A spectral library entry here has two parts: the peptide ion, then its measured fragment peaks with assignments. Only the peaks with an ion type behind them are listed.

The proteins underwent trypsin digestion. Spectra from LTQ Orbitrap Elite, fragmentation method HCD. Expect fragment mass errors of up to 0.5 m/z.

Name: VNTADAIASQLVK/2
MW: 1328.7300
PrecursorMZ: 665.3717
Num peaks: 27
129.08 58 y1-H2O
147.13 32 y1
186.13 22 a2
197.14 28 b2-NH3
214.09 78 b2
287.23 16 a3
297.18 47 b3-H2O
315.21 35 b3
359.25 21 y3
368.21 19 b4-H2O
483.29 15 b5-H2O
508.38 25 y10^2+
554.33 15 b6-H2O
574.33 31 y5
645.47 83 y6
646.48 25 y6 M+1
758.49 58 y7
759.53 20 y7 M+1
829.56 100 y8
830.46 34 y8 M+1
944.67 93 y9
945.65 40 y9 M+1
1015.74 50 y10
1016.67 27 y10 M+1
1066.64 21 b11-H2O
1116.69 45 y11
1117.79 27 y11 M+1
Estimated confidence: high, 99%

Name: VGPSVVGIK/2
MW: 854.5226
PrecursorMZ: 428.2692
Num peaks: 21
129.16 9 a2 or y1-H2O
147.11 8 y1
157.05 16 b2
317.26 10 y3
323.17 3 b4-H2O
350.37 100 y7^2+
378.89 10 y8^2+
412.30 3 a5
416.30 13 y4
417.32 2 y4 M+1
422.27 5 b5-H2O
440.30 4 b5
515.37 10 y5
516.38 2 y5 M+1
584.45 2 y6-H2O
602.38 30 y6
603.36 8 y6 M+1
699.45 21 y7
700.49 7 y7 M+1
756.51 44 y8
757.47 16 y8 M+1
Estimated confidence: high, 99%